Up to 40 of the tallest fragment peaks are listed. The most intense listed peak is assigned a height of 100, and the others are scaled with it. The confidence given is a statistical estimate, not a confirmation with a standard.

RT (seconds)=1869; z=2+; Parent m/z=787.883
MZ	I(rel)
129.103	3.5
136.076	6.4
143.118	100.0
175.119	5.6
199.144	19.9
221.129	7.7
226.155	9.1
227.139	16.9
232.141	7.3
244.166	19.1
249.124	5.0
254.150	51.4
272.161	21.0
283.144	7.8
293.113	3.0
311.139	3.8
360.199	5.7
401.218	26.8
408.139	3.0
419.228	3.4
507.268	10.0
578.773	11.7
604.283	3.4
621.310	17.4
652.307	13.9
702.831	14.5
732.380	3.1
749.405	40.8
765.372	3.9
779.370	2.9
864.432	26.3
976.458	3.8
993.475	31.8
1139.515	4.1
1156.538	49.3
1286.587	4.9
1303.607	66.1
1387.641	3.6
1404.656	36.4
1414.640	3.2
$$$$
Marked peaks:
175.119: y1 +R
232.141: y2 +G
360.199: y3 +Q
507.268: y4 +F
621.310: y5 +N
749.405: y6 +K
864.432: y7 +D
993.475: y8 +E
1156.538: y9 +Y
578.773: y9++
1303.607: y10 +F
652.307: y10++
1404.656: y11 +T
702.831: y11++
272.161: b2 +(+57.02)-IT
419.228: b3 +F
604.283: y5-NH3
732.380: y6-NH3
1139.515: y9-NH3
1286.587: y10-NH3
254.150: b2-H2O
401.218: b3-H2O
143.118: a1
244.166: a2
779.370: parent-NH3++
221.129: int. TF-CO
249.124: int. TF
283.144: int. FY-CO
293.113: int. YE
311.139: int. FY
408.139: int. YED
136.076: imm(Y)
Likeliest peptide: (+57.02)-ITFYEDKNFQGR
Confidence: good, 85%
Modified residues: carbamidomethylation on the N-terminus
Molecular formula: C71H103N19O22
Calculated monoisotopic mass: 1573.7525 Da
Organism: Homo sapiens
Stretches of unproven order: none

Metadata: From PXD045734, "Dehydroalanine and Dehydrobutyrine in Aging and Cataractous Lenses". The sample analysed here came from Homo sapiens. Experimental condition: material: lens fiber cells; extract: urea-insoluble fraction. Protein digestion was performed with trypsin. MS instrument: Q Exactive | fragmentation: HCD.